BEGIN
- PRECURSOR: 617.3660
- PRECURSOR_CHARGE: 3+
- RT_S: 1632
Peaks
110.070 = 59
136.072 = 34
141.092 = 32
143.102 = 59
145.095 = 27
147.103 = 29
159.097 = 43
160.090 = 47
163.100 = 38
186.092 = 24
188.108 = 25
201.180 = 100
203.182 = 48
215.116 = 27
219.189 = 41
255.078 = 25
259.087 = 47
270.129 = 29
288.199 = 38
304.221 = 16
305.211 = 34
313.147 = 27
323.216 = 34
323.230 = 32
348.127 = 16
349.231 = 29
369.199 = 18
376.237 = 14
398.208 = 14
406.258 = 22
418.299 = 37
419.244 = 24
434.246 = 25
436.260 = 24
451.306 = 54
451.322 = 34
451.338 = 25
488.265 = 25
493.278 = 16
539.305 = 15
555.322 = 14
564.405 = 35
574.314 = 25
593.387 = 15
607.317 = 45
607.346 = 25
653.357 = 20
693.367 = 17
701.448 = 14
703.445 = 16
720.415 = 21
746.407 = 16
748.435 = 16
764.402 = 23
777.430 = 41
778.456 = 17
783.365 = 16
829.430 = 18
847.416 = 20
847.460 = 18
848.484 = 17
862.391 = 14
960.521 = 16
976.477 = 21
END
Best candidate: [iTRAQ8plex]-LSGNTADSVHLK[iTRAQ8plex]
Probability: 90%
Also possible: nothing close
Mods: an iTRAQ 8-plex tag on the N-terminus and an iTRAQ 8-plex tag on K12
Error: +13.1 ppm
Backbone bonds with an ion: 4 of 11
From protein: CCHC-type domain-containing protein (Ahy_B03g068730, A0A445AAQ3)
Precursor neutral mass: 1849.076 Da
Fragment assignments: 451.322 is y_1; 564.405 is y_2; 418.299 is b_1; 848.484 is b_6; 110.070 is imm. H

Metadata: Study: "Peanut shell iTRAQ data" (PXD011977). Biological source: Arachis hypogaea. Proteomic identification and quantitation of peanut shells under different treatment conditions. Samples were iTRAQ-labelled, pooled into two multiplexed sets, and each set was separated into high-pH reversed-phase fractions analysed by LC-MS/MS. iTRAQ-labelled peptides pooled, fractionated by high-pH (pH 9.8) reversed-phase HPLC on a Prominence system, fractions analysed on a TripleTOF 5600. Conditions of this sample: run type: fraction series; material: shell; extract: high-pH reversed-phase peptide fraction; itraq channels: mixed treatment conditions. Enzyme: trypsin. Instrument of acquisition: TripleTOF 5600.